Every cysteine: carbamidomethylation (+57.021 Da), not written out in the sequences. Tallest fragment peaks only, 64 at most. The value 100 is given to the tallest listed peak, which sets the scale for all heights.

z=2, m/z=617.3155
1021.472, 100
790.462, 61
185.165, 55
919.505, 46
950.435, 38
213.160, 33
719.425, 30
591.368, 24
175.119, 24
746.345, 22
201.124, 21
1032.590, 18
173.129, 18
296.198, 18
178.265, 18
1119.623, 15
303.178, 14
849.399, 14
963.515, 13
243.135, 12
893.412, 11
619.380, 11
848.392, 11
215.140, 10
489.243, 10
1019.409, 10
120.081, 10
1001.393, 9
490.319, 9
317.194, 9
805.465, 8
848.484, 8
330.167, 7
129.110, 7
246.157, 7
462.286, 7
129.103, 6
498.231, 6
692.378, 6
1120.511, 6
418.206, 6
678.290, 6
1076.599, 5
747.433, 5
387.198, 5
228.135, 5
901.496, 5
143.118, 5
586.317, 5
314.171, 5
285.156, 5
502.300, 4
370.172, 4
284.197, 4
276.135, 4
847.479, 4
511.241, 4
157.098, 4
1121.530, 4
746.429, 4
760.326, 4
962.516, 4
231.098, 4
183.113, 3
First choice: IVAGFEQADAGR
Reliability: 99%
Other candidates: nothing close
Precursor error: +1.2 ppm
Explained intensity: 39%
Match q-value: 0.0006
Organism: Rhizobium etli
Order taken from the database: I1-V2, E6-Q7, A10-G11
Ions assigned: 175.119 y1 | 303.178 y3 | 418.206 y4 | 489.243 y5 | 746.345 y7 | 893.412 y8 | 950.435 y9 | 1021.472 y10 | 511.241 y10 2+ | 213.160 b2 | 284.197 b3 | 185.165 a2 | 228.135 int VAG | 276.135 int AGF | 120.081 Imm-F

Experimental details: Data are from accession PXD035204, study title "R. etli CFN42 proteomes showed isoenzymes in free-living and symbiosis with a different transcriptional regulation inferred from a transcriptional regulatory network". The material is from Rhizobium etli CFN 42. Sample conditions: strain: CFN42; material: free-living cells; setting: free-living culture; time: 6 h growth; medium: minimal medium with ammonium chloride and succinate. Protease for the digest: trypsin. These are HCD spectra acquired on LTQ.